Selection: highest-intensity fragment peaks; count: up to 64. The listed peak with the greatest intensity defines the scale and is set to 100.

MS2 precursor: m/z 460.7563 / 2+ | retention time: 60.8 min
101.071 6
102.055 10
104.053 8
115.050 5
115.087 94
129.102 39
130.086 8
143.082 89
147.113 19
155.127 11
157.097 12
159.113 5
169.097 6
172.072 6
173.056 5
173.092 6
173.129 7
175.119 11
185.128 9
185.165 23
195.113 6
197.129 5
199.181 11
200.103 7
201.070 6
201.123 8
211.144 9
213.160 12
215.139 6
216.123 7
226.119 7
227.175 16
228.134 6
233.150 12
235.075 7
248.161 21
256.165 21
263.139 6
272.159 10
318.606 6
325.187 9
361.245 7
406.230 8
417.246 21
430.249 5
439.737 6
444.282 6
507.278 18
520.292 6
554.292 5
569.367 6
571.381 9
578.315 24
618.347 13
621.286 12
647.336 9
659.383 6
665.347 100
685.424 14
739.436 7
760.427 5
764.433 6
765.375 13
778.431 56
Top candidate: (carb)-VLSATSATK (prob. 0.99)
Mods: carbamylation on the N-terminus
Chemical formula: C38H69N11O15
Backbone bonds with an ion: 7 of 8
Source protein: Exosome complex component 10 (EXOSC10, Q01780)
Protein positions: 11-19
Organism: Homo sapiens
Residues whose order the peaks leave open: S6-A7
What each peak is:
115.09  a(1)
129.10  y(1)-H2O
130.09  y(1)-NH3
143.08  b(1)
147.11  y(1)
173.09  internal AT
173.13  internal LS-CO
201.12  internal LS
248.16  y(2)
256.17  b(2)
272.16  internal LSA
325.19  b(3)-H2O
406.23  y(4)
507.28  y(5)
578.32  y(6)
647.34  y(7)-H2O
665.35  y(7)
760.43  y(8)-H2O
778.43  y(8)

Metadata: The sample analysed here came from Homo sapiens. Conditions of this sample: material: cells; strain: 143B.TK- and its rho0 derivative (mixed); method: SILAC labelling, Q Exactive; silac mix: rho0 cells versus parental 143B.TK- cells. The enzyme used for digestion was trypsin. Peptides were fragmented with HCD.